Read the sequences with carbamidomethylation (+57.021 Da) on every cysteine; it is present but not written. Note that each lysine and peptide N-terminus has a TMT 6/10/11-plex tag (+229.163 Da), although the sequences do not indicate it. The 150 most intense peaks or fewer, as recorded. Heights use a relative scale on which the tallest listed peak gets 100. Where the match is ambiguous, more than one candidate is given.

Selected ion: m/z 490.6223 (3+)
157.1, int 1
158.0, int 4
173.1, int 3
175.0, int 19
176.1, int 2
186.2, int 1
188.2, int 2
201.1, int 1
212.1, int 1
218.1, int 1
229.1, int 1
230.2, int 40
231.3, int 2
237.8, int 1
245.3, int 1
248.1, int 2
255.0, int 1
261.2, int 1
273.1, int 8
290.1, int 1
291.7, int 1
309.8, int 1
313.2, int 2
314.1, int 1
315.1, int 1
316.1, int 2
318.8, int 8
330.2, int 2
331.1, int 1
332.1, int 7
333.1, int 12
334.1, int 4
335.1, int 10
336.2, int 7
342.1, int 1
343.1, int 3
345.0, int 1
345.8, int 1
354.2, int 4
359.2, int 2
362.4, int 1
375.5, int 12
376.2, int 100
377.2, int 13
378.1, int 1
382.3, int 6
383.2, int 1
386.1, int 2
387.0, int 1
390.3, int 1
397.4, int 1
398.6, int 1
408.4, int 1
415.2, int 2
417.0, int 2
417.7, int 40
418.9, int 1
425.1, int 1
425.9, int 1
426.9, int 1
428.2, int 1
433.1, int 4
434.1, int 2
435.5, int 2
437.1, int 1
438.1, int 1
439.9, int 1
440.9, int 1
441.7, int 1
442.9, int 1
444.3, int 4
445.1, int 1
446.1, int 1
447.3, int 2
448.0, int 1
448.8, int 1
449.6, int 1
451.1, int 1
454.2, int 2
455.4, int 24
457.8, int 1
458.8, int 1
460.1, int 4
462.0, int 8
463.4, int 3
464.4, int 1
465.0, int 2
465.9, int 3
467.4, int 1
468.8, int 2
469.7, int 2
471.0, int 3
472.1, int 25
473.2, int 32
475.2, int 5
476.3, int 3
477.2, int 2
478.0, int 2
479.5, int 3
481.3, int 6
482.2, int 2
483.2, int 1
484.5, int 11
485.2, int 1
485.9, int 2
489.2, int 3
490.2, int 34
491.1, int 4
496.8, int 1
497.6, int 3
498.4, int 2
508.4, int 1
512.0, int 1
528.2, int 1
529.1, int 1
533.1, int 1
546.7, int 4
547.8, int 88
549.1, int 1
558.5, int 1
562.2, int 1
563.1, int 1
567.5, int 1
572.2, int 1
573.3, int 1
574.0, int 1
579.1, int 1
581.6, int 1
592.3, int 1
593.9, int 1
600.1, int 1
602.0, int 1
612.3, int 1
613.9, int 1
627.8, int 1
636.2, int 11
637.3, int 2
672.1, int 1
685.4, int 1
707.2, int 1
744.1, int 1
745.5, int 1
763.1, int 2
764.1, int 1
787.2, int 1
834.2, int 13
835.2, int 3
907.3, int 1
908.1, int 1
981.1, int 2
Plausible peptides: {"GQGGAYAFLK": "99%"}
Modifications: only the fixed ones | Bonds covered: 4 of 9 | Protein's organism: Mus musculus | Precursor neutral mass: 1468.845 Da | Order not shown by the fragments: G1-G3, G4-Y6, F8-L9
Interpreted peaks: 376.2 = y1, 377.2 = y1 isotope, 382.3 = b6 2+, 417.7 = b7 2+, 472.1 = b3, 484.5 = p-H2O 3+, 547.8 = b9 2+, 636.2 = y3, 637.3 = y3 isotope, 763.1 = b6, 764.1 = b6 isotope, 834.2 = b7, 835.2 = b7 isotope

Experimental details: Sample species: Mus musculus. The proteins had been digested by trypsin. MS/MS fragmentation: CID. Expect fragment mass errors of up to 0.5 m/z.